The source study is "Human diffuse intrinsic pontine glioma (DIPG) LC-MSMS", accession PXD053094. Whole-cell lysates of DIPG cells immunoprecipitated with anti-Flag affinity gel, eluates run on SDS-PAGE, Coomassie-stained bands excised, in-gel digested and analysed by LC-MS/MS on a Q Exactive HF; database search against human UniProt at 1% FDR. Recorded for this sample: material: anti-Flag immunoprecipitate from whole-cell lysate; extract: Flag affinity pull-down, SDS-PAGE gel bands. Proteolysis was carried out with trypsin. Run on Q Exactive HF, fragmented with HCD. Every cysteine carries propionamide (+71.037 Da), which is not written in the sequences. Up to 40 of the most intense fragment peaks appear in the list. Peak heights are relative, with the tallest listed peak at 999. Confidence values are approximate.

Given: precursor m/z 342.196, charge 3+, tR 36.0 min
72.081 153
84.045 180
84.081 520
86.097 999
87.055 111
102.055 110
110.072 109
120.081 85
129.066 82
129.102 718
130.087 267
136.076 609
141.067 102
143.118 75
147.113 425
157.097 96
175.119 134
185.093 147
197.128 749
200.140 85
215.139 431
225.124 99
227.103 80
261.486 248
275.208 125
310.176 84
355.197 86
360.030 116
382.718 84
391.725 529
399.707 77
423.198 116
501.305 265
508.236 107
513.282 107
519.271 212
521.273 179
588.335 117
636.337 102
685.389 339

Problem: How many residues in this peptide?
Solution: Residues: 9.

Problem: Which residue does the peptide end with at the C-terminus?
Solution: Lysine, symbol K.

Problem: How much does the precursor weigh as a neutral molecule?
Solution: First m/z − 1.00728, then × 3: 1023.566 Da.

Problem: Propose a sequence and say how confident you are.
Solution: ELPPSPEKK
Certainty: confident

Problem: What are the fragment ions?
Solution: {"E-H2O immonium": 84.05, "K-NH3 immonium": 84.08, "L/I immonium": 86.10, "a1": 102.06, "y1-H2O": 129.10, "y1-NH3": 130.09, "y1": 147.11, "internal PS-CO": 157.10, "internal PS": 185.09, "a2": 215.14, "b2-H2O": 225.12, "internal PE": 227.10, "y7+++": 261.49, "y2": 275.21, "internal PEK": 355.20, "y7-H2O++": 382.72, "y7++": 391.73, "y4": 501.31, "y5": 588.34, "internal PPSPEK": 636.34, "y6": 685.39}